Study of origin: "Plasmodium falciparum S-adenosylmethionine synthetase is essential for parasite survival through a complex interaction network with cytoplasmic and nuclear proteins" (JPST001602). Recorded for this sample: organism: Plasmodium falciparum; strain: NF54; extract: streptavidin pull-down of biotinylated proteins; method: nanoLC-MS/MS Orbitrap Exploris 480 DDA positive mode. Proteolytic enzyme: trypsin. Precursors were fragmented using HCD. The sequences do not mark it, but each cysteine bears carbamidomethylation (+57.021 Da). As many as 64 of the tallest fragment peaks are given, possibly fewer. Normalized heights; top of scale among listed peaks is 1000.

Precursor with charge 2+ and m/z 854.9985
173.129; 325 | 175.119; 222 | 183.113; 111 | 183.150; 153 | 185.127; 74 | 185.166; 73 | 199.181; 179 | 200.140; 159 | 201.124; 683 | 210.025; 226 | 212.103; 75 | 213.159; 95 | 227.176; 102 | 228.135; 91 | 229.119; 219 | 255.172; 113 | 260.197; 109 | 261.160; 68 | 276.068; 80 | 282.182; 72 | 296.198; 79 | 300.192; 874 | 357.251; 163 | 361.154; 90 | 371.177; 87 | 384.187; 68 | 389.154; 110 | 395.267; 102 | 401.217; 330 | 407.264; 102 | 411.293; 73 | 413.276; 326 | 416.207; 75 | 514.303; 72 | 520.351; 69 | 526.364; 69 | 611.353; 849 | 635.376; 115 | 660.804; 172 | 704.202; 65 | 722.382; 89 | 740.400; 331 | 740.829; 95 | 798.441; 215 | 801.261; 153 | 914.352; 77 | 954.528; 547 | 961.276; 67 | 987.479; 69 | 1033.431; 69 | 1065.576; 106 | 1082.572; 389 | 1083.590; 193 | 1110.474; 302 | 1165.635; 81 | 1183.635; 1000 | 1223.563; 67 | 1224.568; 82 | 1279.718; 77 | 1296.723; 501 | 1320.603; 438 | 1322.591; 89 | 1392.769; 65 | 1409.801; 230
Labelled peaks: 175.119 -> y(1), 401.217 -> y(3), 514.303 -> y(4), 611.353 -> y(5), 740.400 -> y(6), 954.528 -> y(8), 1082.572 -> y(9), 1183.635 -> y(10), 1296.723 -> y(11), 1409.801 -> y(12), 201.124 -> b(2), 300.192 -> b(3), 413.276 -> b(4), 526.364 -> b(5), 384.187 -> y(3)-NH3, 722.382 -> y(6)-H2O, 1065.576 -> y(9)-NH3, 1165.635 -> y(10)-H2O, 1392.769 -> y(12)-NH3, 183.113 -> b(2)-H2O, 282.182 -> b(3)-H2O, 395.267 -> b(4)-H2O, 173.129 -> a(2), 185.166 -> int(LV-CO), 199.181 -> int(LL-CO), 213.159 -> int(LV), 227.176 -> int(LL)
Possible peptides:
1. SLVLLTQTLEPLPER 0.99
PTMs: none
Calculated mass: 1707.9771 Da
Share of listed intensity explained: 63%
Bonds covered: 11 of 14
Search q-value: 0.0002